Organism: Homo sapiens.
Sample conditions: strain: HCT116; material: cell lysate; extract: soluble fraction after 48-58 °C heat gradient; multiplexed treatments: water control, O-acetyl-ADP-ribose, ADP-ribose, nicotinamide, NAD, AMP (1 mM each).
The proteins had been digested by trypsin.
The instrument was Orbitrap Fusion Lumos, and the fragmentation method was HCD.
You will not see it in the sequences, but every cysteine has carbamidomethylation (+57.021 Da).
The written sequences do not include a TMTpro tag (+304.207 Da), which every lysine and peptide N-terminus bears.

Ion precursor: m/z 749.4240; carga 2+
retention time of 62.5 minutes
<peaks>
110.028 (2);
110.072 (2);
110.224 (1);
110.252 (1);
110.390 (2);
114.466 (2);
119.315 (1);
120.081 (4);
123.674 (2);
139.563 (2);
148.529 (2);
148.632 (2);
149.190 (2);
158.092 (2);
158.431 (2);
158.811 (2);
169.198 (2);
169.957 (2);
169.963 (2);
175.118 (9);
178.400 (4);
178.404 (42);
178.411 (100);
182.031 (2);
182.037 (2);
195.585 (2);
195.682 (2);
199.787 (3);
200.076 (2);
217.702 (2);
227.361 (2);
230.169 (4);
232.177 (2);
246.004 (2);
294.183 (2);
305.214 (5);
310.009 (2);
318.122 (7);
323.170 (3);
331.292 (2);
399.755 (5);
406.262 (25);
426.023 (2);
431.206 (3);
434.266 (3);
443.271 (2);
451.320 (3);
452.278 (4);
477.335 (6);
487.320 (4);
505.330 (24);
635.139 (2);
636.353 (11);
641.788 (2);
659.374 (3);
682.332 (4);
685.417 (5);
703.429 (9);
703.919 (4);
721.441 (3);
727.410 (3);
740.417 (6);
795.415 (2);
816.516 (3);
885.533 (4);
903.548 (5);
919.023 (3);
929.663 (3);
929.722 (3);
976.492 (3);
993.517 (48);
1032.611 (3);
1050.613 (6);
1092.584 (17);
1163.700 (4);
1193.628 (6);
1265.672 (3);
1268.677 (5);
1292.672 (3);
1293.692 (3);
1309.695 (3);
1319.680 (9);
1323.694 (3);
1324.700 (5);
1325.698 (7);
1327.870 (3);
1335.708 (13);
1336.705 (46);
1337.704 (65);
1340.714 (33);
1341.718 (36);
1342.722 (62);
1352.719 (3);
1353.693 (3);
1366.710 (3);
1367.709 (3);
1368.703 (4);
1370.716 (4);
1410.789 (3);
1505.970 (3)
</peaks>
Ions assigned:
175.118  y1 +R
682.332  y5
795.415  y6 +I
993.517  y8 +PT
1092.584  y9 +V
406.262  b1 +T
505.330  b2 +V
703.429  b4 +PT
816.516  b5 +I
903.548  b6 +S
1050.613  b7 +F
1163.700  b8 +I
158.092  y1-NH3
318.122  y2-NH3
431.206  y3-NH3
976.492  y8-NH3
487.320  b2-H2O
685.417  b4-H2O
885.533  b6-H2O
1032.611  b7-H2O
477.335  a2
740.417  prec-H2O^2
659.374  int(PTISFI)
120.081  F immonium
305.214  intact tag
Candidates:
1. TVPTISFICR (prob. 99%)
Monoisotopic mass: 1496.8346 Da
Explained intensity: 26%
Bonds covered: 8 of 9
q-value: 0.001
Protein match: DNA primase small subunit (PRIM1, P49642)
Peptide ends: one end was not made by the enzyme